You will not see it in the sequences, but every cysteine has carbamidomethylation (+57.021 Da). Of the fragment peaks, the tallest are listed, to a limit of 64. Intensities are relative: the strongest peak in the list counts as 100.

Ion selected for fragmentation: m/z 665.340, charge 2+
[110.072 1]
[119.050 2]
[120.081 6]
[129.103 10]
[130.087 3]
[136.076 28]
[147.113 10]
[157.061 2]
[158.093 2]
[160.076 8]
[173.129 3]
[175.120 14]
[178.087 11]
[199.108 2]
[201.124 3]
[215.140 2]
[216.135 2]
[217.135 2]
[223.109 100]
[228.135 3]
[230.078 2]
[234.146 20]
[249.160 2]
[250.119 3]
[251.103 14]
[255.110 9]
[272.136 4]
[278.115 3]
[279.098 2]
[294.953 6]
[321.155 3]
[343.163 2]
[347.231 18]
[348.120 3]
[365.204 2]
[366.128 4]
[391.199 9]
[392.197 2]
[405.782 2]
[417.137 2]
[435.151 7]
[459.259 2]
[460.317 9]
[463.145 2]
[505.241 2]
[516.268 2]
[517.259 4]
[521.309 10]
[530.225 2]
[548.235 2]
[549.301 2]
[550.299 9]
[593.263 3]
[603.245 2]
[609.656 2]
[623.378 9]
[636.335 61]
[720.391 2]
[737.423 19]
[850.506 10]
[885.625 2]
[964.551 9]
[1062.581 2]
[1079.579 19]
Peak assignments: 147.113 -> y1, 234.146 -> y2, 347.231 -> y3, 460.317 -> y4, 623.378 -> y5, 737.423 -> y6, 850.506 -> y7, 964.551 -> y8, 1079.579 -> y9, 251.103 -> b2, 366.128 -> b3, 593.263 -> b5, 129.103 -> y1-H2O, 130.087 -> y1-NH3, 216.135 -> y2-H2O, 720.391 -> y6-NH3, 348.120 -> b3-H2O, 463.145 -> b4-NH3, 223.109 -> a2, 173.129 -> int LS-CO, 201.124 -> int LS, 228.135 -> int NL, 230.078 -> int DN, 250.119 -> int NY-CO, 278.115 -> int NY, 279.098 -> int YD, 343.163 -> int DNL, 391.199 -> int LNY, 505.241 -> int NLNY, 136.076 -> imm. Y
Likeliest peptide: SYDNLNYILSK
How sure: firm
Modifications: none; Formula: C60H92N14O20; Matched intensity: 63%; From protein: 3 beta-hydroxysteroid dehydrogenase/Delta 5-->4-isomerase type 2 (HSD3B2, P26439); Taxon: Homo sapiens

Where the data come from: Biological source: Homo sapiens. Fragmentation = HCD.